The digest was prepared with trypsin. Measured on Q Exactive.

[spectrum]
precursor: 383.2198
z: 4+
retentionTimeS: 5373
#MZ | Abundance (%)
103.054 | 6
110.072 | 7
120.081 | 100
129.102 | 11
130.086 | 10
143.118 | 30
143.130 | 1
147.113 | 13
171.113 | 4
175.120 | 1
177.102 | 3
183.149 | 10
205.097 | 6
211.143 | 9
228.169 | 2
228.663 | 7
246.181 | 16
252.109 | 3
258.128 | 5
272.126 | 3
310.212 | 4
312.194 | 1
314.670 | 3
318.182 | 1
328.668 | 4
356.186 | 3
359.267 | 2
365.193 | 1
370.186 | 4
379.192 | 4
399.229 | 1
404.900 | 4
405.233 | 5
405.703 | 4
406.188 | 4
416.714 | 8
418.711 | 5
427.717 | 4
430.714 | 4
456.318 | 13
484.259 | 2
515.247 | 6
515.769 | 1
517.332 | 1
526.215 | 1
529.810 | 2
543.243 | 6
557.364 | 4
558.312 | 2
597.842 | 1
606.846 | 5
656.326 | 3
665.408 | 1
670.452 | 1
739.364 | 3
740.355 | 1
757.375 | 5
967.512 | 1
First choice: FGLPGHNHLTPIVK
Match probability: 99%
Modifications: none
Molecular formula: C72H112N20O17
Monoisotopic mass: 1528.8514 Da
Precursor mass error: -0.9 ppm
Matched intensity: 77%
Observed mass: 1528.850 Da
Order not fixed by the main ion series: F1-G2, P4-G5, H6-H8
Annotated peaks: 120.08 [imm F] | 143.12 [GL-CO internal] | 246.18 [y2] | 147.11 [y1] | 456.32 [y4] | 129.10 [y1-H2O] | 183.15 [LP-CO internal] | 130.09 [y1-NH3] | 211.14 [LP internal] | 110.07 [imm H] | 228.66 [y4^2+] | 543.24 [PGHNH internal] | 205.10 [b2] | 606.85 [y11^2+] | 405.23 [y11^3+ iso1] | 430.71 [b8^2+] | 557.36 [y5] | 310.21 [PIV internal] | 171.11 [GL internal] | 404.90 [y11^3+] | 656.33 [PGHNHL internal] | 177.10 [a2] | 252.11 [HN internal] | 228.17 [y2-H2O] | 359.27 [y3] | 529.81 [y9^2+] | 312.19 [LTP internal] | 670.45 [y6] | 597.84 [y11-H2O^2+] | 318.18 [b3] | 365.19 [NHL internal]